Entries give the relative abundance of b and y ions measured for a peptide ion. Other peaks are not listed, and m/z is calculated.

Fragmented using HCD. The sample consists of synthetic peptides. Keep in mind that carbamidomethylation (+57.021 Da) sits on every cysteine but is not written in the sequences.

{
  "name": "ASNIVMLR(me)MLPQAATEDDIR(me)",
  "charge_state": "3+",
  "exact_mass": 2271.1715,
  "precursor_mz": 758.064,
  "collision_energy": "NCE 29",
  "msms": [[159.076,2.0,"b2"],[189.135,3.0,"y1"],[273.119,26.0,"b3"],[302.219,49.0,"y2"],[386.203,27.0,"b4"],[417.246,4.0,"y3"],[450.260,17.0,"b8++"],[485.272,9.0,"b5"],[515.780,8.0,"b9++"],[532.273,4.0,"y4"],[565.278,54.0,"y10++"],[661.315,13.0,"y5"],[684.878,4.0,"b12++"],[720.397,4.0,"b13++"],[762.363,29.0,"y6"],[772.398,12.0,"y13++"],[828.941,18.0,"y14++"],[833.400,32.0,"y7"],[894.461,56.0,"y15++"],[899.513,10.0,"b8"],[904.437,37.0,"y8"],[943.995,100.0,"y16++"],[1000.537,15.0,"y17++"],[1030.554,38.0,"b9"],[1032.496,9.0,"y9"],[1057.558,9.0,"y18++"],[1129.548,98.0,"y10"],[1143.638,73.0,"b10"]]
}

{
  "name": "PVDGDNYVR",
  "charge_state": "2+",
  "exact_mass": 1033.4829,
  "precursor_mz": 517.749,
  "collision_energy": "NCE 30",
  "msms": [[175.119,6.0,"y1"],[197.128,20.0,"b2"],[274.187,2.0,"y2"],[312.155,8.0,"b3"],[437.251,2.0,"y3"],[484.204,2.0,"b5"],[551.294,14.0,"y4"],[666.321,3.0,"y5"],[723.342,25.0,"y6"],[838.369,100.0,"y7"],[937.437,35.0,"y8"]]
}

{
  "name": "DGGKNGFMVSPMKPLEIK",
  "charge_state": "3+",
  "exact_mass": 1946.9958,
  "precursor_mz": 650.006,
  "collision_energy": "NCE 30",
  "msms": [[147.113,40.0,"y1"],[173.056,9.0,"b2"],[230.077,5.0,"b3"],[260.197,47.0,"y2"],[364.239,4.0,"y6++"],[472.215,23.0,"b5"],[478.286,61.0,"y8++"],[521.802,48.0,"y9++"],[571.336,14.0,"y10++"],[599.376,62.0,"y5"],[636.856,19.0,"y11++"],[676.305,20.0,"b7"],[710.391,9.0,"y12++"],[727.471,19.0,"y6"],[738.901,100.0,"y13++"],[807.345,28.0,"b8"],[858.512,19.0,"y7"],[859.970,9.0,"y15++"],[888.481,8.0,"y16++"],[906.414,14.0,"b9"],[916.992,6.0,"y17++"],[955.565,71.0,"y8"],[993.446,7.0,"b10"],[1042.597,48.0,"y9"],[1141.665,9.0,"y10"]]
}

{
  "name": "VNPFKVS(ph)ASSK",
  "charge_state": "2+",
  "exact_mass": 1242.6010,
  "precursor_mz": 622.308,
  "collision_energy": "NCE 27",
  "msms": [[147.113,6.0,"y1"],[214.119,36.0,"b2"],[234.145,8.0,"y2"],[311.171,3.0,"b3"],[458.240,3.0,"b4"],[515.752,47.0,"y9++"],[559.212,4.0,"y5"],[572.774,100.0,"y10++"],[658.281,5.0,"y6"],[685.403,4.0,"b6"],[786.376,5.0,"y7"],[1030.497,33.0,"y9"]]
}

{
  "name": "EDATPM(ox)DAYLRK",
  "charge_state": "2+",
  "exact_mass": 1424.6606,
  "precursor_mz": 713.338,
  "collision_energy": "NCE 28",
  "msms": [[147.113,3.0,"y1"],[245.077,12.0,"b2"],[303.214,5.0,"y2"],[316.114,21.0,"b3"],[416.298,5.0,"y3"],[417.162,15.0,"b4"],[505.260,93.0,"y8++"],[555.784,16.0,"y9++"],[579.361,7.0,"y4"],[591.303,19.0,"y10++"],[648.816,5.0,"y11++"],[650.398,16.0,"y5"],[765.425,13.0,"y6"],[912.461,6.0,"y7"],[1009.514,100.0,"y8"],[1110.561,5.0,"y9"],[1181.598,3.0,"y10"]]
}

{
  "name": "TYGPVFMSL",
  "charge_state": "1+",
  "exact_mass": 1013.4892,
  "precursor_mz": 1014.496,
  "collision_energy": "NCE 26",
  "msms": [[219.134,6.0,"y2"],[322.140,7.0,"b3"],[497.243,16.0,"y4"],[518.261,37.0,"b5"],[665.329,44.0,"b6"],[693.364,56.0,"y6"],[750.385,100.0,"y7"],[796.370,59.0,"b7"],[883.402,19.0,"b8"]]
}

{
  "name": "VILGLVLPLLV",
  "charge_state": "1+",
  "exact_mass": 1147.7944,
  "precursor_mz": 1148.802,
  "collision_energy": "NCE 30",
  "msms": [[213.160,14.0,"b2"],[231.170,8.0,"y2"],[326.244,16.0,"b3"],[383.265,67.0,"b4"],[441.307,36.0,"y4"],[496.349,100.0,"b5"],[554.391,14.0,"y5"],[595.418,64.0,"b6"],[708.502,12.0,"b7"],[805.555,7.0,"b8"],[918.639,5.0,"b9"]]
}

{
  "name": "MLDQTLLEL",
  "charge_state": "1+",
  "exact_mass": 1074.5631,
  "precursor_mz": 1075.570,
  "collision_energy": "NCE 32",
  "msms": [[245.132,70.0,"b2"],[261.145,6.0,"y2"],[360.159,82.0,"b3"],[374.229,7.0,"y3"],[488.217,42.0,"b4"],[589.265,100.0,"b5"],[702.349,61.0,"b6"],[815.433,14.0,"b7"],[944.476,7.0,"b8"]]
}

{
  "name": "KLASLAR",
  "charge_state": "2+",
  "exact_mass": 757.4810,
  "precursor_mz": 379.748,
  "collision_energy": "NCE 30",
  "msms": [[175.119,36.0,"y1"],[242.186,5.0,"b2"],[246.156,3.0,"y2"],[359.240,3.0,"y3"],[446.272,15.0,"y4"],[517.309,100.0,"y5"],[630.393,80.0,"y6"]]
}